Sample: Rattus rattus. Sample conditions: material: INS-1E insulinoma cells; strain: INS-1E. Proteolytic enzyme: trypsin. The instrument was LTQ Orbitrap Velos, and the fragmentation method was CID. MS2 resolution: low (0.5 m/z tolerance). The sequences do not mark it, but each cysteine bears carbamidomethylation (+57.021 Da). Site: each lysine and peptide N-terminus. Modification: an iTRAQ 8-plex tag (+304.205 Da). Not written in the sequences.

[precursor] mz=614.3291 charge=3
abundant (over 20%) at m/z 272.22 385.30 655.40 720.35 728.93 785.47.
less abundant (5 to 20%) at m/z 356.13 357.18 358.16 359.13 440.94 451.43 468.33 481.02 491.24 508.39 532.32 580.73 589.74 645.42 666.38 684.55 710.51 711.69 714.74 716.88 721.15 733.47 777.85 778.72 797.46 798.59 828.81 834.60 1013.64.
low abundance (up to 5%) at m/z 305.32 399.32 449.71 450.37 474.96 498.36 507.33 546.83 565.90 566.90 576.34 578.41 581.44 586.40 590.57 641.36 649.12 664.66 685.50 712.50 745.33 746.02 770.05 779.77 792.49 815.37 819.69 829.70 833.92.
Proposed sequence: GEIETSQM[Oxidation]LFIPR
Est. probability: 99%
Mods: oxidation on M8
Mass error: -2.9 ppm
Intensity explained: 55%
Backbone bonds with an ion: 8 of 12
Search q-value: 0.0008
Precursor neutral mass: 1839.965 Da
Stretches of unproven order: G1-E2, I3-E4, T5-Q7
What each peak is: 272.22 is y2+; 385.30 is y3+; 491.24 is b2+; 532.32 is y4+; 586.40 is b3-H2O+; 645.42 is y5+; 655.40 is b9++; 720.35 is b10-H2O++ or b10-NH3++; 728.93 is b10++; 733.47 is b4+; 785.47 is b11++; 792.49 is y6+; 833.92 is b12++